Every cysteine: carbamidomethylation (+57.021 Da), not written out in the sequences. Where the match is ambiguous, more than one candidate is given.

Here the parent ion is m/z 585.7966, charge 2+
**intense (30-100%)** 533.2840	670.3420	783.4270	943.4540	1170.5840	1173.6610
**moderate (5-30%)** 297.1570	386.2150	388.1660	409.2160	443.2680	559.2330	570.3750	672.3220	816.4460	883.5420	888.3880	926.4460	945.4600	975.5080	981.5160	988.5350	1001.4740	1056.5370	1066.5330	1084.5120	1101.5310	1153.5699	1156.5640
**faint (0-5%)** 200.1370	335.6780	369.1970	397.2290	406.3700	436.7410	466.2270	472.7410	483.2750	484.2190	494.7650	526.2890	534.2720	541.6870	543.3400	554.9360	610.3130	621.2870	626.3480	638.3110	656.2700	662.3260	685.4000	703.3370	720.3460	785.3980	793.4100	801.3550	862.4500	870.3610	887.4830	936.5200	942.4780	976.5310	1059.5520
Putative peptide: NLCLHFNPR (confidence 0.99)
Calculated monoisotopic mass: 1169.5764 Da
Precursor error: +1.9 ppm
Share of listed intensity explained: 48%
Bond coverage: 6 of 8
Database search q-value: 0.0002
Protein: Galectin-1 (LGALS1, P09382)
Position in protein: 41-49
Observed mass: 1169.579 Da
Labelled peaks: 1170.5840 precursor, 943.4540 y7, 670.3420 y5, 783.4270 y6, 533.2840 y4, 1056.5370 y8, 388.1660 b3, 386.2150 y3, 335.6780 y5²⁺, 621.2870 b5-NH3, 610.3130 a5, 484.2190 b4-NH3, 200.1370 a2, 638.3110 b5

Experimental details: Biological source: Homo sapiens. Cleaved with trypsin. Instrument: maXis.